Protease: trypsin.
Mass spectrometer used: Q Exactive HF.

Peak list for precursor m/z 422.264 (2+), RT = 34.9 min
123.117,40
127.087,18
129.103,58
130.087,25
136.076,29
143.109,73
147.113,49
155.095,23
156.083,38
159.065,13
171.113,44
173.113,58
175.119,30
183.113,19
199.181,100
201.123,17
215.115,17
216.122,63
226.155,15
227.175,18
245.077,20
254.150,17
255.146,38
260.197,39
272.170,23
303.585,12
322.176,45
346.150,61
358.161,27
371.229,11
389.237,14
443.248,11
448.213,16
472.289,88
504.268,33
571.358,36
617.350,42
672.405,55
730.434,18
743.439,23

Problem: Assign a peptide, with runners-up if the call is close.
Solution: LLLDELK (0.99)

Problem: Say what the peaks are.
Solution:
199.181 a2
129.103 y1-H2O
147.113 y1
617.350 y5
260.197 y2
504.268 y4
358.161 int(LDE)
130.087 y1-NH3
227.175 b2
730.434 y6
389.237 y3
371.229 y3-H2O

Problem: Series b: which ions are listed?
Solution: b2.

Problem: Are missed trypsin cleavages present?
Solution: None present.

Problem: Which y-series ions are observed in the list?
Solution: y1, y2, y3, y4, y5 and y6.